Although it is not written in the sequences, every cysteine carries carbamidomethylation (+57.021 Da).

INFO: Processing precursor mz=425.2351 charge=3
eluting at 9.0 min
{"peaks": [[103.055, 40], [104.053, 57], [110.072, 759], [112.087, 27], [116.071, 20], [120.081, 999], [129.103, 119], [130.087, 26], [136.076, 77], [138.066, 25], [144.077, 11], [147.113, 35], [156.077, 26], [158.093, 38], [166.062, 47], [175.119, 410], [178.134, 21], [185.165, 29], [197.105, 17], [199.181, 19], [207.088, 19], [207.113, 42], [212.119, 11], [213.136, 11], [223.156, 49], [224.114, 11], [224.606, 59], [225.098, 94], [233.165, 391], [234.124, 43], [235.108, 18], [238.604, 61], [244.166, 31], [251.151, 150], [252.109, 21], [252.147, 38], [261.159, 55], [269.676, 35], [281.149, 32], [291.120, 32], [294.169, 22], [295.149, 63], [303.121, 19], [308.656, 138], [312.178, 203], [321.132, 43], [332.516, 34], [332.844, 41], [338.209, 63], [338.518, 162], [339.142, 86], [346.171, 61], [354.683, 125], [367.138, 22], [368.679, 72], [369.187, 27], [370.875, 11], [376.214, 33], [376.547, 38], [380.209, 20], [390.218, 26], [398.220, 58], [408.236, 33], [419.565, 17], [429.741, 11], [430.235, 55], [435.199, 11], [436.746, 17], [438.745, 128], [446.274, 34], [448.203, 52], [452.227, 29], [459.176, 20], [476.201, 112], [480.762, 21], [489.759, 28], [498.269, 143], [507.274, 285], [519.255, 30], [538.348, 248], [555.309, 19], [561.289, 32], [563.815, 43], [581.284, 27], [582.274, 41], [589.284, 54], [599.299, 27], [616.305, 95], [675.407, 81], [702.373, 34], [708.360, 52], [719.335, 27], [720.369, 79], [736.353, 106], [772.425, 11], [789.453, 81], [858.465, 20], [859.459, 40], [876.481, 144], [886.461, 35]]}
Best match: FLHSNHILHR, probability 99%
Formula: C58H88N20O13
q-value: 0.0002
Protein's organism: Plasmodium falciparum
Order taken from the database: none
Peak assignments: H immonium at 110.072, R-NH3 immonium at 112.087, F immonium at 120.081, y1-NH3 at 158.093, y1 at 175.119, int HS-CO at 197.105, int HS-H2O at 207.088, y3²⁺ at 213.136, int LH-CO at 223.156, int NH-CO at 224.114, int HS at 225.098, a2 at 233.165, b4-H2O²⁺ at 234.124, int LH at 251.151, int NH at 252.109, b2 at 261.159, y4²⁺ at 269.676, y2-H2O at 294.169, y2-NH3 at 295.149, y2 at 312.178, int HSN-H2O at 321.132, y5²⁺ at 338.209, y8³⁺ at 338.518, int HSN at 339.142, b6²⁺ at 368.679, y9³⁺ at 376.214, y9³⁺ M+1 at 376.547, b3-H2O at 380.209, b3 at 398.220, y3-NH3 at 408.236, precursor-NH3³⁺ at 419.565, y7-H2O²⁺ at 429.741, y7-NH3²⁺ at 430.235, y7²⁺ at 438.745, int LHSN at 452.227, int HSNH at 476.201, y8-H2O²⁺ at 498.269, y8²⁺ at 507.274, y4 at 538.348, y9-NH3²⁺ at 555.309, y9²⁺ at 563.815, b5-H2O at 581.284, b5-NH3 at 582.274, b5 at 599.299, y5 at 675.407, a6 at 708.360, b6-NH3 at 719.335, b6 at 736.353, y6-NH3 at 772.425, y6 at 789.453, y7-H2O at 858.465, y7-NH3 at 859.459, y7 at 876.481

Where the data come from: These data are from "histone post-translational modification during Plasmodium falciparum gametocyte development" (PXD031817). Source species: Plasmodium falciparum 3D7. The study characterizes histone post-translational modifications in Plasmodium falciparum gametocytes across development. Histones were extracted from early (day 4, stage II), middle (day 8, stage III-IV) and late (day 12, stage V) gametocytes and analysed by mass spectrometry. Experimental condition: strain: 3D7; material: gametocytes; extract: acid-extracted histones, in-gel digest. Proteins were cut into peptides with trypsin. The instrument in this experiment was Q Exactive Plus.